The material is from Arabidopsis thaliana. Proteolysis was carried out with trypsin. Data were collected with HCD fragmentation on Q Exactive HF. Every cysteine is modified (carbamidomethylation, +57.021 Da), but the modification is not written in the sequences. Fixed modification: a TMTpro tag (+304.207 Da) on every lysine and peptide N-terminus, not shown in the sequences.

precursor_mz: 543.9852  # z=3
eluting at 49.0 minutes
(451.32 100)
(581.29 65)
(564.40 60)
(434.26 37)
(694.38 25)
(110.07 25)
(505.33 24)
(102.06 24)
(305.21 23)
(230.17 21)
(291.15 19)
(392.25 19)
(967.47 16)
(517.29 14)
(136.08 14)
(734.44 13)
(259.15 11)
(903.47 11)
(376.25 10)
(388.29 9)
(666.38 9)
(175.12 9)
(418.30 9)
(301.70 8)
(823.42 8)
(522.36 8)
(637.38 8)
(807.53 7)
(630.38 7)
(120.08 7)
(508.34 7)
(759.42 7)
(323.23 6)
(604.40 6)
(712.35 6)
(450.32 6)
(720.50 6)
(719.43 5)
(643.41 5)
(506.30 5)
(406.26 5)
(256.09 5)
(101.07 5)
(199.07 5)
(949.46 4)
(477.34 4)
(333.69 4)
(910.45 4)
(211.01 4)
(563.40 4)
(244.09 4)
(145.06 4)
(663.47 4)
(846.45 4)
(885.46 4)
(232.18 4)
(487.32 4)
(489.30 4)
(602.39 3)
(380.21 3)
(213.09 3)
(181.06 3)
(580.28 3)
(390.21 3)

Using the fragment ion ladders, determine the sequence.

Neutral mass 1628.934 Da (precursor m/z 543.9852, 3+).

Reading the y ions from the C-terminus, with water plus a proton (19.018) as the start:
y1 451.32: +432.30 = K(+304.21)
y2 564.40: +113.08 = L/I
y3 663.47: +99.07 = V
y4 720.50: +57.03 = G
y5 807.53: +87.03 = S
From the end of the y ladder to the whole peptide (MH+): 822.41 = residues left unassigned

b series | from N-terminus | start H+ (1.007):
b1 434.26: +433.25 = E with the terminal +304.21
b2 581.29: +147.03 = M(+15.99)
b3 694.38: +113.09 = L/I
b4 823.42: +129.04 = E
b5 910.45: +87.03 = S
b6 967.47: +57.02 = G
From the last b ion to the whole peptide (MH+ - H2O): 644.46 = residues left unassigned

This spectrum was matched to EM(+15.99)IESGVIK, which has a computed mass of 1628.930 Da. These steps cannot tell L from I.

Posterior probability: 99%
Labelled peaks:
- 102.06: immonium E
- 145.06: int(SG)
- 305.21: intact tag
- 406.26: a1
- 434.26: b1
- 451.32: y1
- 517.29: b2-CH4SO
- 564.40: y2
- 581.29: b2
- 630.38: b3-CH4SO
- 663.47: y3
- 666.38: a3
- 694.38: b3
- 720.50: y4
- 759.42: b4-CH4SO
- 807.53: y5
- 823.42: b4
- 846.45: b5-CH4SO
- 903.47: b6-CH4SO
- 910.45: b5
- 949.46: b6-H2O
- 967.47: b6